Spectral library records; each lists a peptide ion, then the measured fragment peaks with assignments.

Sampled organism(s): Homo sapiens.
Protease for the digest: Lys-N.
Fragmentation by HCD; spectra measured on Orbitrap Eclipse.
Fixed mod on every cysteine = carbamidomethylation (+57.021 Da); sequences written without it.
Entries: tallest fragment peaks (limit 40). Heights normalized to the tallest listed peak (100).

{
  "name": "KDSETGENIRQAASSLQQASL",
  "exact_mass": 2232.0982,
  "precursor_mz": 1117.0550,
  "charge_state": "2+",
  "MZ": [122.492,129.102,229.039,257.122,390.252,430.913,528.268,747.311,787.873,835.404,844.409,844.916,908.448,909.437,916.953,972.479,994.497,998.983,999.494,1007.993,1043.007,1051.510,1108.551,1259.651,1271.651,1329.649,1400.656,1487.755,1687.818,1815.871,1816.946,2190.904],
  "relInt": [17,18,66,21,17,19,24,22,36,21,21,27,77,19,33,68,24,23,57,100,34,53,88,33,28,24,30,24,32,31,28,23],
  "assignment": ["","","","internal QQ","","","y5-H2O","b7","b15^2","b16-H2O^2","b16^2","b16^2 isotope","b17^2","","","b18^2","","b19-H2O^2","b19-NH3^2","b19^2","b20-NH3^2","b20^2","p-NH3^2","y12","","b12","b13","","b16","b17","",""]
}
Assignment confidence: 0.99

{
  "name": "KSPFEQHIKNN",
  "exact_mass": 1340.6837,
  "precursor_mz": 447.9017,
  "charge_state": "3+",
  "MZ": [120.081,129.102,133.061,141.102,171.115,198.123,217.134,229.040,245.128,247.104,316.679,326.180,340.208,352.859,361.023,362.025,375.202,376.194,382.215,421.483,421.734,442.254,475.575,488.281,489.249,515.262,519.269,548.301,555.271,563.786,569.338,607.307,639.290,658.363,752.373,783.404,829.473,865.425,882.452,1029.507],
  "relInt": [14,100,17,13,9,10,11,11,10,14,7,9,8,35,10,17,9,8,9,23,25,8,9,8,8,8,8,10,13,28,15,19,11,8,8,7,8,10,8,10],
  "assignment": ["immonium F","","y1","","","b2-H2O","","","","y2","","","","","","","y3","y9^3","","","","b4-H2O","","y4","","y8^2","","b9^2","y9-NH3^2","y9^2","","y10^2","internal PFEQH","","internal PFEQHI","","","y7-NH3","y7","y8"]
}
Assignment confidence: 0.99